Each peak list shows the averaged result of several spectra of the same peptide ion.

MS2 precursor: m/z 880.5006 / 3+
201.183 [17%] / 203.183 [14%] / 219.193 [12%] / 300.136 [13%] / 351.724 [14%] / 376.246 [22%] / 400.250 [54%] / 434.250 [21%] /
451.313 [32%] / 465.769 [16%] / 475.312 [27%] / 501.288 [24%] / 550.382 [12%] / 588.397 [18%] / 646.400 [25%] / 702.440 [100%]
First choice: [+304.2054]-AVLNPMAAMFGGIVGQEVVK[+304.2054]
Reliability: 90%
Monoisotopic mass: 2638.4800 Da
Cleavages seen: 6 of 19
Assignments:
- 300.136: int(PMA)
- 376.246: b1
- 451.313: y1
- 475.312: b2
- 550.382: y2
- 588.397: b3
- 702.440: b4

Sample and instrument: The sample material stems from Arabidopsis thaliana. The data were collected using HCD fragmentation.